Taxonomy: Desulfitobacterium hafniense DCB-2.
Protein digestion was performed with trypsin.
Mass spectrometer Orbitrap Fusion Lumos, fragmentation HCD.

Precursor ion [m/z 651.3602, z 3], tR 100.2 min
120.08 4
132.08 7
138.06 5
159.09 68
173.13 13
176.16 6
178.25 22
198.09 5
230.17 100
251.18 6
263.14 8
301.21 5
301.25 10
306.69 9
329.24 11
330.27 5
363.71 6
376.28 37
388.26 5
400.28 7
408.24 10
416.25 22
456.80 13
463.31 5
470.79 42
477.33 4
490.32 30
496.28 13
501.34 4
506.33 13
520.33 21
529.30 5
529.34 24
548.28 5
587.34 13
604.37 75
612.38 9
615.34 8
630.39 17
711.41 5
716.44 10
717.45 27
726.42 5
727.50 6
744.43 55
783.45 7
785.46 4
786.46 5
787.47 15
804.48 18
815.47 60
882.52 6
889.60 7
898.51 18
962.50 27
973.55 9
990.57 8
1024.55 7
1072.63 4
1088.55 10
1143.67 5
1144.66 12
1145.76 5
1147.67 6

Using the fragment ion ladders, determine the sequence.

The precursor is at m/z 651.3602, its charge is 3+, and its neutral mass is 1951.059 Da.

The y series is read from the C-terminus and starts from water plus a proton (19.018):
y1 376.28: +357.26 = K(+229.16)
y2 490.32: +114.04 = N
y3 604.37: +114.05 = N
y4 717.45: +113.08 = L/I
y5 804.48: +87.03 = S
y6 990.57: +186.09 = W
From the final y ion to the full peptide (MH+): 961.50 = residues left unassigned

The b series goes from the N-terminus, and its starting value is a proton (1.007):
b1 416.25: +415.24 = W with the terminal +229.16
b2 529.34: +113.09 = L/I
b3 630.39: +101.05 = T
b4 744.43: +114.04 = N
b5 815.47: +71.04 = A
b6 962.50: +147.03 = M(+15.99)

Peptide matched to the spectrum: [TMT6plex]-WITNAM[Oxidation]WSINNK[TMT6plex], computed mass 1951.039 Da. Caveat: nothing in these steps tells L from I.

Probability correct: 0.99
Marked peaks: y1 = 376.28, y2 = 490.32, y3 = 604.37, y4 = 717.45, y5 = 804.48, y6 = 990.57, b1 = 416.25, b2 = 529.34, b3 = 630.39, b4 = 744.43, b5 = 815.47, b6 = 962.50, y3-NH3 = 587.34, y6-NH3 = 973.55, b3-H2O = 612.38, b4-H2O = 726.42, b6-CH4SO = 898.51, a1 = 388.26, a2 = 501.34, a4 = 716.44, imm. W = 159.09, cleaved tag = 230.17